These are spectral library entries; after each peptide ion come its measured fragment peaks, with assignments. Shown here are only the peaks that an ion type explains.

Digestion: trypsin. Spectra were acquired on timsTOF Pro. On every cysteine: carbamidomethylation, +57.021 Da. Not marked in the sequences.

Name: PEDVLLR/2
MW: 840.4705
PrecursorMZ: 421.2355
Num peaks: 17
245.0750 15 internal ED
271.1713 5 y2-NH3
288.2054 3 y2
342.1259 5 b3
344.1382 3 internal EDV
384.2547 3 y3-NH3
401.2807 4 y3
441.1917 6 b4
457.2248 8 internal EDVL
500.3475 38 y4
554.2725 4 b5
597.3716 3 y5-H2O
598.3451 3 y5-NH3
615.3768 72 y5
726.4072 10 y6-H2O
727.3939 5 y6-NH3
744.4188 100 y6
Certainty: secure

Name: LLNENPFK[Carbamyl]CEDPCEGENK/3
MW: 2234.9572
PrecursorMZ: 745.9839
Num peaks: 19
417.1716 26 y7++
417.6771 27 y7++ M+1
447.2166 17 y4
452.2422 10 b4-H2O
474.6800 9 y8++
567.2684 12 b5-NH3
576.2594 12 y5
584.2958 35 b5
681.3497 29 b6
687.2351 14 internal PCEGEN
704.7667 8 y11++
736.2899 13 y6
818.3113 9 y13-NH3++
820.3188 17 internal PFK[Carbamyl]CED
833.3381 100 y7
948.3616 47 y8
999.5189 21 b8
1077.3959 10 y9
1237.4344 12 y10
Certainty: probable

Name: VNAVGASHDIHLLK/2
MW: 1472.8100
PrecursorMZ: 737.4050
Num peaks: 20
268.1275 13 b3-NH3
285.1519 66 b3
384.2172 11 b4
503.2303 13 internal HDIH
545.7895 23 y10++
551.2664 23 b11++
595.3348 29 y11++
607.8200 16 b12++
623.4164 16 y5
630.8466 29 y12++
664.3497 12 b13++
664.8514 14 b13++ M+1
679.3585 14 y13-NH3++
687.8678 60 y13++
851.3898 29 b9
875.5046 20 y7
962.5201 14 y8
964.4710 23 b10
1090.5872 100 y10
1189.6538 11 y11
Certainty: secure

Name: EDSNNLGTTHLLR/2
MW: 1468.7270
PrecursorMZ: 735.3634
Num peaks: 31
245.0743 2 b2
288.1995 7 y2
314.0910 2 b3-H2O
401.2817 15 y3
428.1368 8 b4-H2O
431.1457 3 internal DSNN
446.1460 3 b4
538.3405 21 y4
542.1777 10 b5-H2O
543.1595 8 b5-NH3
560.1895 10 b5
569.8131 8 y10++
613.3288 13 y11++
613.8309 20 y11++ M+1
639.3867 19 y5
645.2795 3 a6
655.2573 11 b6-H2O
662.3326 4 y12-NH3++
662.8336 4 y12-NH3++ M+1
670.8427 7 y12++
673.2732 15 b6
713.2629 3 b7-NH3
726.3579 30 prec-H2O++
726.8549 49 prec-NH3++
740.4340 16 y6
779.4521 4 y7-H2O
780.4367 6 y7-NH3
797.4550 100 y7
910.5420 22 y8
1007.5612 2 y9-NH3
1024.5828 13 y9
Certainty: secure